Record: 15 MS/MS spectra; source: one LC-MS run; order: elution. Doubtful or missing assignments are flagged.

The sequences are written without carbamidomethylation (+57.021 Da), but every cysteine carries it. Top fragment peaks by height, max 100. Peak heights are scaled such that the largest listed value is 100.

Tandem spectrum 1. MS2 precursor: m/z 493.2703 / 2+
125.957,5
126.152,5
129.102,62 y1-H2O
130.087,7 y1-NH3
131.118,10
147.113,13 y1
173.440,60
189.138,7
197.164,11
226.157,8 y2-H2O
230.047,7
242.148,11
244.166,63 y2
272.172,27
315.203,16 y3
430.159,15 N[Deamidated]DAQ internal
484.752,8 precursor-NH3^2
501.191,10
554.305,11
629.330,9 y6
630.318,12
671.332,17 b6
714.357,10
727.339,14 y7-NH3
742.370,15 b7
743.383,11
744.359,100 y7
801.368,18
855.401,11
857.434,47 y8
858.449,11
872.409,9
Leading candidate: KLN[Deamidated]DAQAPK, 0.75; alternatively KLNDAQ[Deamidated]APK, 0.20
Too few site-determining ions to place the modification firmly.

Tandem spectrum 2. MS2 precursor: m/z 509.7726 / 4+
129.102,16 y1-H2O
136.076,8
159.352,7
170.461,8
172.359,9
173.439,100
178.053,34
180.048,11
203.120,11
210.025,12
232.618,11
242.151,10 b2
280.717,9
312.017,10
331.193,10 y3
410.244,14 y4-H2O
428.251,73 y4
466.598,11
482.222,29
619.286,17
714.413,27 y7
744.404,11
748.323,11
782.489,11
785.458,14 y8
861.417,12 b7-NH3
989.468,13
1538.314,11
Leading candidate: IQELEHQLQMASAKPPSK with an M+1 precursor, 0.90

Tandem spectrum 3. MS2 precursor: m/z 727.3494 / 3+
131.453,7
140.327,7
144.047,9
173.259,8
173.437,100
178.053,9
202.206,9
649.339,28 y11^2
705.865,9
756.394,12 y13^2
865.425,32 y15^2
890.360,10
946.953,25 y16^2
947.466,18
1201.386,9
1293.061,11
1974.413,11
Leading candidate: ASQYSMVDTRPALEPTCPR with an M+1 precursor, 0.60

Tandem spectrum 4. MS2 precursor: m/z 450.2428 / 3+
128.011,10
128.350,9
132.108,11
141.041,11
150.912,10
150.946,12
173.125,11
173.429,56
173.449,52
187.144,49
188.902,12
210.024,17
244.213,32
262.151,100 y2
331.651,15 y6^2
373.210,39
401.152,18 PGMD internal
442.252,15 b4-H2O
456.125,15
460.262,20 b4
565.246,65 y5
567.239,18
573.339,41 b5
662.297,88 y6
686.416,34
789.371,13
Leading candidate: KMTVILPGMDSR with an M+1 precursor, 0.90

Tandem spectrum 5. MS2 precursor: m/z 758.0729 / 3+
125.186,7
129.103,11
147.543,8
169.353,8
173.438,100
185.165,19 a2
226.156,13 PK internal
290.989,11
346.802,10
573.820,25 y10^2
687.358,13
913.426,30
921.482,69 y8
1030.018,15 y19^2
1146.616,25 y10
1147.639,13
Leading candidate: VLPGSDLQLSDPKPSQTGLYR with an M+1 precursor, 0.60

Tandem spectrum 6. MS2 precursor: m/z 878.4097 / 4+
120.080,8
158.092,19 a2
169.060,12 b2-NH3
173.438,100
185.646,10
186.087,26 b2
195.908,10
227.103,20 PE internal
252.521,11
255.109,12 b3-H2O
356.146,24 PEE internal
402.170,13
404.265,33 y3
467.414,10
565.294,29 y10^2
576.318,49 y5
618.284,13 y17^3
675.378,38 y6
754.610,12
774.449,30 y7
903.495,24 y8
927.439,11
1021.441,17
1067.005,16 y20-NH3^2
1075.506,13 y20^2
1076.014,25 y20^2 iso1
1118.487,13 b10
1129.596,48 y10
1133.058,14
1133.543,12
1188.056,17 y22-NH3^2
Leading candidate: NASELDLM[Oxidation]EVQNPVTHDDGNANPEEVVGDTRK with an M+1 precursor, 0.90

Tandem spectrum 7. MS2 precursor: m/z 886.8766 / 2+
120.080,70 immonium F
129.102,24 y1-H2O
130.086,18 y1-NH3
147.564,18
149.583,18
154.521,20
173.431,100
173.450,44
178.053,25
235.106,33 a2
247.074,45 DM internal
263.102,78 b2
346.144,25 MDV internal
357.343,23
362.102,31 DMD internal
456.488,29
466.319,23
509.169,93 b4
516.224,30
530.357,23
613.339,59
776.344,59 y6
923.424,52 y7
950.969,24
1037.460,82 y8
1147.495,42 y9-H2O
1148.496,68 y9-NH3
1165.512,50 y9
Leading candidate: FDMDVQNFN[Deamidated]EQQEK, 0.45; alternatively FDMDVQNFNEQQ[Deamidated]EK, 0.25; alternatively FDMDVQNFNEQ[Deamidated]QEK, 0.10
Too few site-determining ions to place the modification firmly.

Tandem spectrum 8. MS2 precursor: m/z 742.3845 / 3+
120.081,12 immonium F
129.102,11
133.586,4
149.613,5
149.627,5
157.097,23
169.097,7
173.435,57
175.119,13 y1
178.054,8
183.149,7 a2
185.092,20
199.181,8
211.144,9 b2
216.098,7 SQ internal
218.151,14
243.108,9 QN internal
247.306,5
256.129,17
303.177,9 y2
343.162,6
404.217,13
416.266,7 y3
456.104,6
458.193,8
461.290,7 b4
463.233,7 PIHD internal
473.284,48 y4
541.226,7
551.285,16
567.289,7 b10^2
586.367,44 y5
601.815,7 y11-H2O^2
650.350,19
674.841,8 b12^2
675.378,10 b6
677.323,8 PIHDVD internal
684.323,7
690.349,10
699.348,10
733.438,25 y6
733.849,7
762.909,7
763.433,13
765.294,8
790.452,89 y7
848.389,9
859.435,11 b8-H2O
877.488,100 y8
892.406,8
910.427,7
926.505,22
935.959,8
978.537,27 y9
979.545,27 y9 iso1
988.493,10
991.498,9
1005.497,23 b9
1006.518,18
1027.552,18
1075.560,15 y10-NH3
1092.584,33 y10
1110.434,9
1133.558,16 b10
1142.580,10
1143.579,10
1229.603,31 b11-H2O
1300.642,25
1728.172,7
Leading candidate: LPIHDVDSQQNTSGFLGLQR, 0.99

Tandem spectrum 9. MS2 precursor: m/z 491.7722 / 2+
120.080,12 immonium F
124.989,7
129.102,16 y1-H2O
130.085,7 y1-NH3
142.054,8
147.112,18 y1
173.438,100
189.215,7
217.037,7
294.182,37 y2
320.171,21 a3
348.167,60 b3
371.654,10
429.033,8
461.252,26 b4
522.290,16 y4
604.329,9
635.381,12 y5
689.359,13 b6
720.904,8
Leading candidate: LN[Ammonia-loss]HLLDFK, 0.70

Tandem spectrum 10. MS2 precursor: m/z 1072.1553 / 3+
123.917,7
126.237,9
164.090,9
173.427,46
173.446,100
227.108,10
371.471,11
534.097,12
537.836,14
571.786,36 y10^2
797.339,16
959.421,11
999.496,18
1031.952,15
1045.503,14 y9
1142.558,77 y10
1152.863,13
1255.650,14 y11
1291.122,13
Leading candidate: EAEACPFVEEPDQAQEQLPPLEEEATEK with an M+1 precursor, 0.60

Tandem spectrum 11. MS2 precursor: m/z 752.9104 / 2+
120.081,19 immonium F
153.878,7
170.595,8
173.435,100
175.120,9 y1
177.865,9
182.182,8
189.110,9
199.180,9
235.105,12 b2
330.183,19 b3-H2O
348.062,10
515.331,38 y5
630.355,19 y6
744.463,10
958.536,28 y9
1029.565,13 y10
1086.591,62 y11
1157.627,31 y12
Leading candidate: FSLAGATNLN[Deamidated]GGLLR, 0.99

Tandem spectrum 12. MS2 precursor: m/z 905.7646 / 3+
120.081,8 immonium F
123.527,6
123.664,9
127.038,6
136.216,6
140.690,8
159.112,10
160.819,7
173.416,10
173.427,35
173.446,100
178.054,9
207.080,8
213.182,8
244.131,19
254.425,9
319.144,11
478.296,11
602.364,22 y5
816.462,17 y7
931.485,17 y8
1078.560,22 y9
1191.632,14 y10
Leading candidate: EGLMNLETNNYNMLFDVDGELRK, 0.60

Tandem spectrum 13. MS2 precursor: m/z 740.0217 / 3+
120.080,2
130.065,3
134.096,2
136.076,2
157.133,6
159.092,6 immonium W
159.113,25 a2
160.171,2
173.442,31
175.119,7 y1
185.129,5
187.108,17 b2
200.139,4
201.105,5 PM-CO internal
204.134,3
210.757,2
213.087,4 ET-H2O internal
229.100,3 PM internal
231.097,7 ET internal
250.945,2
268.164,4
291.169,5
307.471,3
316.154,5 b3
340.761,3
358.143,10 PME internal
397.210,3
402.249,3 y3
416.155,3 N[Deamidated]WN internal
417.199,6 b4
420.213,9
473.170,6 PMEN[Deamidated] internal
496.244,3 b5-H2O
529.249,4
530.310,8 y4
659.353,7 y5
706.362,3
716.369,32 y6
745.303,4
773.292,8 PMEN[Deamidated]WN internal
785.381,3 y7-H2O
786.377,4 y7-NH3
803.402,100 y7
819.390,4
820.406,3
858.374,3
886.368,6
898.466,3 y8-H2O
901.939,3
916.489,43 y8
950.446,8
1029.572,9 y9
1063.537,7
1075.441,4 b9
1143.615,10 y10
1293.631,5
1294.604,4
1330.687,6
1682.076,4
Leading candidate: SVETPMEN[Deamidated]WNLLSGEQQVR, 0.90

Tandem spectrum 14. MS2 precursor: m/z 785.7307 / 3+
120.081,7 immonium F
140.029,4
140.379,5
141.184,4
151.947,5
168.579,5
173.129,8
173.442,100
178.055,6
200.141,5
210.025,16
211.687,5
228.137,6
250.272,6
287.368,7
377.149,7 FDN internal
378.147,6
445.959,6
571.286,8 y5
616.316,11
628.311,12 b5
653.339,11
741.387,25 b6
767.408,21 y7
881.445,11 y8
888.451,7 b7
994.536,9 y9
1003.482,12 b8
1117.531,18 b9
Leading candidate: NREEVIFDNLMLNPVSQLSH, 0.90

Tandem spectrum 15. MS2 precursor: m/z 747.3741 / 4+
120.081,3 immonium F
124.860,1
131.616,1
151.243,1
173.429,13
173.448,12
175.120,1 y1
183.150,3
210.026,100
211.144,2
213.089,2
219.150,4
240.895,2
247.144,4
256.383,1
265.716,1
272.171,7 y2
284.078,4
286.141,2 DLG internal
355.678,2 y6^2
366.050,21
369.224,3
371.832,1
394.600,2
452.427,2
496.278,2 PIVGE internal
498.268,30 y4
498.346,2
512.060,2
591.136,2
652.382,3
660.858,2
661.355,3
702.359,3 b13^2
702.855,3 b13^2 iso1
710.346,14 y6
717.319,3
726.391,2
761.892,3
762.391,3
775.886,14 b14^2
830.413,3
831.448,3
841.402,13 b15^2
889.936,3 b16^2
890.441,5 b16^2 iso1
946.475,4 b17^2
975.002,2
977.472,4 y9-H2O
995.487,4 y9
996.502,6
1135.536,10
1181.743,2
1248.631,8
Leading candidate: DDPSLHLRPSDLGFMPIVGEVPDPEPR with an M+1 precursor, 0.90

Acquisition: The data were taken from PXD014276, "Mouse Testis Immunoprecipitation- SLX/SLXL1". The sample is from Mus musculus. Immunoprecipitation of SLX/SLXL1 from mouse testis lysate followed by mass spectrometry. Testes from wild type, Slx knockout, Slxl1 knockout and double knockout males were compared to identify interacting proteins. Conditions of this sample: material: testis lysate; treatment: SLX/SLXL1 antibody immunoprecipitation. The sample was digested using trypsin. Ion dissociation was performed by HCD.